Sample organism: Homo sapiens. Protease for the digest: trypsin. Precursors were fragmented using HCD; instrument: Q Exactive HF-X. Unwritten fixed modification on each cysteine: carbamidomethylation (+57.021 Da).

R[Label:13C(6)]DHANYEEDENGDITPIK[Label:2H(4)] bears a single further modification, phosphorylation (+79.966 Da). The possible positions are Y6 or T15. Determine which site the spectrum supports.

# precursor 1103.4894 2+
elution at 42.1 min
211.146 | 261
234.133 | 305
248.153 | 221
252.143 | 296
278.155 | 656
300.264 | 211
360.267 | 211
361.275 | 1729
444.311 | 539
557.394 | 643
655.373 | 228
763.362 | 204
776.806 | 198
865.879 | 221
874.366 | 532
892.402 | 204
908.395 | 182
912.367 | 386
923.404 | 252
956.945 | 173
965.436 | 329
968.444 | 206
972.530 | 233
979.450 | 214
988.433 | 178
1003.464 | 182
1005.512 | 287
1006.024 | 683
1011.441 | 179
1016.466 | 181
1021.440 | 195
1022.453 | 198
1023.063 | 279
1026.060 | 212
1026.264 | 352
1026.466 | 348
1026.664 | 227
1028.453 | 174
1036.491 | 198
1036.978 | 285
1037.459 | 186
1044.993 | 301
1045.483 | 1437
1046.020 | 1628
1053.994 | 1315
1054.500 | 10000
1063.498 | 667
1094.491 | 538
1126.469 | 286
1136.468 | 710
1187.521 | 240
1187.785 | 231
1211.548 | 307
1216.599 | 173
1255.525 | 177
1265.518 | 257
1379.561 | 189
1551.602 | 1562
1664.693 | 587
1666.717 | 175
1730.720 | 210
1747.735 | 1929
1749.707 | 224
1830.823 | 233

It sits on T15: R[Label:13C(6)]DHANYEEDENGDIT[Phospho]PIK[Label:2H(4)]. b9 at 1136.468, b13 at 1551.602 and b14 at 1664.693 will fit T15 but will not fit Y6.

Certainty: 99%
Fragment matches:
211.15 int PI
278.16 b2
361.28 y3
444.31 y4-H3PO4
557.39 y5-H3PO4
655.37 y5
763.36 b6
874.37 b15-H3PO4(2+)
892.40 b7
972.53 y9-H3PO4
1021.44 b8
1054.50 prec-H3PO4(2+)
1094.49 prec-H2O(2+)
1136.47 b9
1216.60 y11-H3PO4
1265.52 b10
1379.56 b11
1551.60 b13
1664.69 b14
1747.74 b15-H3PO4
1830.82 y16-H3PO4